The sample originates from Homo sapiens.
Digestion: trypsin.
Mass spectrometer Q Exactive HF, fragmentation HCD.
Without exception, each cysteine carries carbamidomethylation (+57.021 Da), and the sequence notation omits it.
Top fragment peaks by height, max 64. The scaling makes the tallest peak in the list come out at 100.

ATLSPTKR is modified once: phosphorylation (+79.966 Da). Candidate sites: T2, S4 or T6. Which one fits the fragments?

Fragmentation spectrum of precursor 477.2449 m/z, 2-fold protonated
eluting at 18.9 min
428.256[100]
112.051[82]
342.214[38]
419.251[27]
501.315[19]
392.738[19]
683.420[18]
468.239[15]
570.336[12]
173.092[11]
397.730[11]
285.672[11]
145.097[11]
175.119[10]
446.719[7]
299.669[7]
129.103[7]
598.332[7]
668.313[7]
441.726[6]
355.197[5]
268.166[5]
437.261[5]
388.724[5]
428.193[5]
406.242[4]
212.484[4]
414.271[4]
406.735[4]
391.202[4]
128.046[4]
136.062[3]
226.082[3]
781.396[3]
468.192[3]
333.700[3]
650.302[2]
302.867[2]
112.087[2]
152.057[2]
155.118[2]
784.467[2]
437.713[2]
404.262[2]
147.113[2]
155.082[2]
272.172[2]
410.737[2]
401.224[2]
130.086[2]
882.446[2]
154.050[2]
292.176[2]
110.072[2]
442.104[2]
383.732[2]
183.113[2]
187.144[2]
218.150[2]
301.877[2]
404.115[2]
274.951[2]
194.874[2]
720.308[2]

Site assignment: S4 (ATLS(ph)PTKR). b(2) at 173.092, y(6)++ at 391.202 and y(5) at 668.313 can be matched with the modification on S4, but not with it on T2. Fits S4, not T6: y(3) at 404.262 and y(4) at 501.315.

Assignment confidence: high, 99%
Ions assigned: precursor-H3PO4++ 428.256, y(6)-H3PO4++ 342.214, y(4) 501.315, y(7)-H3PO4++ 392.738, y(6)-H3PO4 683.420, precursor-H2O++ 468.239, y(5)-H3PO4 570.336, b(2) 173.092, y(5)-H3PO4++ 285.672, a(2) 145.097, y(1) 175.119, y(5) 668.313, y(7)++ 441.726, b(4)-H3PO4 355.197, b(3)-H2O 268.166, y(6)++ 391.202, y(6) 781.396, y(5)-H2O 650.302, Imm-R-NH3 112.087, y(7)-H3PO4 784.467, y(3) 404.262, b(2)-H2O 155.082, y(7) 882.446